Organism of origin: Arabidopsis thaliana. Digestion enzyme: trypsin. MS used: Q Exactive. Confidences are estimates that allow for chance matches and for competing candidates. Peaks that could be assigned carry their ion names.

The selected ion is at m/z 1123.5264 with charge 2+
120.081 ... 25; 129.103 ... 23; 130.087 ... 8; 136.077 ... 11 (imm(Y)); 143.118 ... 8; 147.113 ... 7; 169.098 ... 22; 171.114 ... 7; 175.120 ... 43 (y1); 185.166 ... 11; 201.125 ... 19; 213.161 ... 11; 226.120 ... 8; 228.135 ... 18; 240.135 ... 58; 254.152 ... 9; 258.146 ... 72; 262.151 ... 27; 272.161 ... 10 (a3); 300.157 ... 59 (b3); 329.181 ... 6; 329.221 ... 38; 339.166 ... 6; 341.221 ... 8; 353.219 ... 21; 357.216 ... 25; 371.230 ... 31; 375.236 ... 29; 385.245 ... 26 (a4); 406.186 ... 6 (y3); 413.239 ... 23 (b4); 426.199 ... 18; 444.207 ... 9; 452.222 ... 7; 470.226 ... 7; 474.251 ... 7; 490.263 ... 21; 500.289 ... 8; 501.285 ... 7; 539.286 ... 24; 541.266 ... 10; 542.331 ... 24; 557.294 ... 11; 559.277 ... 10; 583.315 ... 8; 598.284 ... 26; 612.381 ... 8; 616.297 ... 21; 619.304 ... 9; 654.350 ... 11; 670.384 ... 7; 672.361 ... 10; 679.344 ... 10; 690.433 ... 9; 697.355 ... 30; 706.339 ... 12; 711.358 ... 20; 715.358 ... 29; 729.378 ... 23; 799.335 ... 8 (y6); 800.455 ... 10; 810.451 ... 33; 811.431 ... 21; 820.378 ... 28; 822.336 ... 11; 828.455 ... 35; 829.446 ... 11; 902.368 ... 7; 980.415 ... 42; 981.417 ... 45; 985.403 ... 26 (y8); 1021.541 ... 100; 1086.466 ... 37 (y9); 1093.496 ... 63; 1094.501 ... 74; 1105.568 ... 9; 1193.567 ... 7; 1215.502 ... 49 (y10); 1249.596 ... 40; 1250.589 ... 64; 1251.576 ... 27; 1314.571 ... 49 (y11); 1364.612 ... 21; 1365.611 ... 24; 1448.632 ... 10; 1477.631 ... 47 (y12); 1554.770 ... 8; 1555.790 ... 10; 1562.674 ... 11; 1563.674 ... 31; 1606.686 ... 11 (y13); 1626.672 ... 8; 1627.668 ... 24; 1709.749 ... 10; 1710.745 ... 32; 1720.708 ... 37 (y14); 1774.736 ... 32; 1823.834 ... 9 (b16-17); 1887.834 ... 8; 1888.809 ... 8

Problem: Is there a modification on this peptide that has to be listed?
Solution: Modified: yes (carbamidomethylation on C18).

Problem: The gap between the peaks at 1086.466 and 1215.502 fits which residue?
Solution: The interval measures 129.036 and matches glutamate (E), residue mass 129.043.

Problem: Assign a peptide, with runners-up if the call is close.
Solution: IADILNEYVETGETYEAC(cam)R, 99%

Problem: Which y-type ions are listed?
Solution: y1, y3, y6, y8, y9, y10, y11, y12, y13 and y14.

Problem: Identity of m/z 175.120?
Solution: Peak m/z 175.120 -> y1: the last residue (R), charge 1+.

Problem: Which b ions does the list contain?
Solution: b3 and b4.

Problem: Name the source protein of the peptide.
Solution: MA3 DOMAIN-CONTAINING TRANSLATION REGULATORY FACTOR 3 (MRF3, Q8W4Q4), residues 285 to 303; it is shared, with other genes numbering 1.